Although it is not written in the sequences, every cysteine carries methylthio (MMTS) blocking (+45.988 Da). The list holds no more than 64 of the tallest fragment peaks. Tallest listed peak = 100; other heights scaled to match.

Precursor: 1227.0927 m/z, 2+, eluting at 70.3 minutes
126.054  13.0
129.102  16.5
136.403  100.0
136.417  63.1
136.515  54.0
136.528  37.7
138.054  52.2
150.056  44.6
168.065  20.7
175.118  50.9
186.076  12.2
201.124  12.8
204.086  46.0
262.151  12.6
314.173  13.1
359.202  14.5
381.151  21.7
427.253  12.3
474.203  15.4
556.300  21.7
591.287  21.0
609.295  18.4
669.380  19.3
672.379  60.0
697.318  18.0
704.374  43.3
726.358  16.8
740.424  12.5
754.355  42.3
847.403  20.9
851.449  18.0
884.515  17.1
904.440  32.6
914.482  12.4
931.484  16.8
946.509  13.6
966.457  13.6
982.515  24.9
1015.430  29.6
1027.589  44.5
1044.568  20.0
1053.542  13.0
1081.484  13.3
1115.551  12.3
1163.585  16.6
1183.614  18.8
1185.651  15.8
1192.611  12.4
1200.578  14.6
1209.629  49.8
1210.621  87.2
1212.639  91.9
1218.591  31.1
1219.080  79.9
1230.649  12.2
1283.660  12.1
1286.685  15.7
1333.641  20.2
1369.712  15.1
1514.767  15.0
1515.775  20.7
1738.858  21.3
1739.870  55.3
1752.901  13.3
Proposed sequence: EGVTEAGAPQGSSAPPLPCVLSPSR (0.90)
Chemical formula: C103H169N29O36S2
Calculated monoisotopic mass: 2452.1726 Da
Mass error: -0.7 ppm
Bond coverage: 6 of 24
From protein: Arfaptin-1 (Arfip1, G5E8V9)
Residues: 58-82
Species: Mus musculus
Fragment assignments: 175.118 is y1; 262.151 is y2; 359.202 is y3; 904.440 is y8; 1369.712 is y13; 1738.858 is y17; 697.318 is b8-H2O; 1218.591 is p-NH3^2+

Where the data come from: The sample was taken from Mus musculus. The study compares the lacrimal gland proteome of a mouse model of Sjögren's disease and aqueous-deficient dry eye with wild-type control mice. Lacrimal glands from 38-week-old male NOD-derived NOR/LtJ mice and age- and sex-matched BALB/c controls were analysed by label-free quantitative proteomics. Enzyme: trypsin. Note that the data were acquired on Orbitrap Fusion ETD with HCD fragmentation.